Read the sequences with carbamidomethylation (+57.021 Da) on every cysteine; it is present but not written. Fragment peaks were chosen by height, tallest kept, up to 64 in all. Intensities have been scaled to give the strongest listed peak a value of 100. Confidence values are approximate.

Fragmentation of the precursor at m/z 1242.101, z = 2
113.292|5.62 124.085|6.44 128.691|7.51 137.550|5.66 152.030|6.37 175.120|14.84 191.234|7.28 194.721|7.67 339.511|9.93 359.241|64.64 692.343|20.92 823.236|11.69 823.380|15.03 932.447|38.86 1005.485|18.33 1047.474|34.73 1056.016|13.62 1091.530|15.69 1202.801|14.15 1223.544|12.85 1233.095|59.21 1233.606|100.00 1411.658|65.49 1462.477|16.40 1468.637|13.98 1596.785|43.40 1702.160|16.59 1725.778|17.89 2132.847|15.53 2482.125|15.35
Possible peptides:
- TSLATFHEGKHNISHMSMDIAR [very likely, 90%]
PTMs: none; Molecular formula: C105H167N33O33S2; Calculated monoisotopic mass: 2482.1845 Da; Explained intensity: 67%; Bond coverage: 10 of 21; Protein: WD repeat and FYVE domain-containing protein 1 (WDFY1, Q8IWB7); Location: 357-378; Species: Homo sapiens; Order not shown by the fragments: T1-L3, T5-E8, G9-K10, H11-I13, S14-H15, S17-M18, I20-A21
Assigned peaks:
| m/z | ion |
|---|---|
| 175.12 | y1 |
| 359.24 | y3 |
| 692.34 | y6 |
| 823.38 | y7 |
| 1005.49 | b18^2 |
| 1047.47 | y9 |
| 1056.02 | y18^2 |
| 1091.53 | y19^2 |
| 1233.10 | precursor-H2O^2 |
| 1233.61 | precursor-NH3^2 |
| 1411.66 | y12 |
| 1596.79 | y14 |

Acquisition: The analysed material came from Homo sapiens. Proteolysis was carried out with trypsin. MS/MS fragmentation: HCD.